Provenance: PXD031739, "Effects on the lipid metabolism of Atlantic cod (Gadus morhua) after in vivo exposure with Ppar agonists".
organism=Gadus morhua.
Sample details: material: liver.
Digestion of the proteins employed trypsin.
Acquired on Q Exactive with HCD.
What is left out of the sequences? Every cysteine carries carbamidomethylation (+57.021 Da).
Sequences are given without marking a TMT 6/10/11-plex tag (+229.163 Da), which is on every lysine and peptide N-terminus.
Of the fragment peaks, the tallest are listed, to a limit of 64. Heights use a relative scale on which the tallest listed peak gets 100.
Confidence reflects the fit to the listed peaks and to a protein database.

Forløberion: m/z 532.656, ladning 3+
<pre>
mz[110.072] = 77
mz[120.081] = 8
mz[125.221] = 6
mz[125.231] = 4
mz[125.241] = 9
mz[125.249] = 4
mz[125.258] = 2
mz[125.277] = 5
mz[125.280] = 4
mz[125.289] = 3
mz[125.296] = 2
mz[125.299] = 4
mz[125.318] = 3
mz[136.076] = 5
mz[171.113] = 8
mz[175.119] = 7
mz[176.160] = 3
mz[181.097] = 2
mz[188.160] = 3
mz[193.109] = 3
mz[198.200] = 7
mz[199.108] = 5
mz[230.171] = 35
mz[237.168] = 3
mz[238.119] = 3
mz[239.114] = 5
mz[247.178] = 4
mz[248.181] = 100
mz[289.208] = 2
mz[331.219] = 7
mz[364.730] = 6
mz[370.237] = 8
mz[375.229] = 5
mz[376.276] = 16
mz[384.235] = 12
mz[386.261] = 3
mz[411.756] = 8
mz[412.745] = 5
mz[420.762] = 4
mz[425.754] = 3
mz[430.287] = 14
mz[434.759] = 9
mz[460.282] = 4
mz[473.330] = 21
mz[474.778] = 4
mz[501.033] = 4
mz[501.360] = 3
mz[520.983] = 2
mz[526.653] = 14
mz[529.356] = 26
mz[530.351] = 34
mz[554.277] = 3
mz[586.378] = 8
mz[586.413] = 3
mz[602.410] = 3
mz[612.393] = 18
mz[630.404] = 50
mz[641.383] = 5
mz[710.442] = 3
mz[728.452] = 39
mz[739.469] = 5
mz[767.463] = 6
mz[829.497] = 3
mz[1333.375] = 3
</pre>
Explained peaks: 376.28 -> y1; 473.33 -> y2; 237.17 -> y2^2; 530.35 -> y3; 728.45 -> y5; 364.73 -> y5^2; 829.50 -> y6; 331.22 -> b1; 430.29 -> b2; 529.36 -> b3; 630.40 -> b4; 767.46 -> b5; 384.24 -> b5^2; 434.76 -> b6^2; 710.44 -> y5-H2O; 474.78 -> y7-H2O^2; 612.39 -> b4-H2O; 375.23 -> b5-H2O^2; 425.75 -> b6-H2O^2; 501.36 -> a3; 602.41 -> a4; 739.47 -> a5; 526.65 -> parent-H2O^3; 171.11 -> internal TP-CO; 181.10 -> internal TP-H2O; 199.11 -> internal TP; 239.11 -> internal TH; 110.07 -> immonium H; 230.17 -> cleaved tag
Likeliest peptide: TVVTHTPTGPK, probability 99%
Modified residues: only the fixed ones | Chemical formula: C66[13C]8H124N16[15N]2O20 | Explained intensity: 64% | Bond coverage: 9 of 10 | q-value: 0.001 | From protein: Fibrinogen alpha/beta/gamma chain coiled coil domain-containing protein (A0A8C4ZAZ7) | Residues: 330-340 | Species: Gadus morhua | Neutral mass: 1594.946 Da